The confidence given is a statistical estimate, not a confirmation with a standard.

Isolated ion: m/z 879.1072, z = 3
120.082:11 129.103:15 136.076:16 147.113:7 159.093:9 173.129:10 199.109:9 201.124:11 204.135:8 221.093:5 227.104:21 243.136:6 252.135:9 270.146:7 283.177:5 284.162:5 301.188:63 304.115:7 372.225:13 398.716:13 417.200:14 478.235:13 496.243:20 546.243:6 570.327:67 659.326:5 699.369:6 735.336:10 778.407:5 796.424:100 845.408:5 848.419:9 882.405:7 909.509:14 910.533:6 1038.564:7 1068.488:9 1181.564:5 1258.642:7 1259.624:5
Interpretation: LSTDLEWFKEQGYEIPEPTAPGK
Est. probability: 99%
PTMs: none; Intensity explained: 86%; Residues whose order the peaks leave open: L1-S2, T3-D4, L5-E6, F8-Q11, G12-E14, P18-T19
Peak annotations:
120.082 11 imm F
129.103 15 y1-H2O
136.076 16 imm Y
147.113 7 y1
159.093 9 imm W
173.129 10 a2
199.109 9 int. PT
201.124 11 b2
204.135 8 y2
221.093 5 int. GY
227.104 21 int. PE
243.136 6 int. LE
252.135 9 int. PTA-H2O
270.146 7 int. PTA
283.177 5 y3-H2O
284.162 5 b3-H2O
301.188 63 y3
304.115 7 int. STD
372.225 13 y4
398.716 13 y8++
417.200 14 b4
478.235 13 n/a
496.243 20 int. PEPTA
546.243 6 n/a
570.327 67 y6
659.326 5 b6
699.369 6 y7
735.336 10 n/a
778.407 5 y8-H2O
796.424 100 y8
845.408 5 b7
848.419 9 n/a
882.405 7 n/a
909.509 14 y9
910.533 6 n/a
1038.564 7 n/a
1068.488 9 n/a
1181.564 5 n/a
1258.642 7 y12
1259.624 5 n/a

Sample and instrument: The origin of the sample is Arabidopsis thaliana. The sample: strain: Col-0; genotype: wild type; material: seedlings (cotyledons); treatment: none (no lincomycin); time: 6 days after sowing; extract: soluble protein fraction. The digest was prepared with trypsin. These spectra were measured on Q Exactive.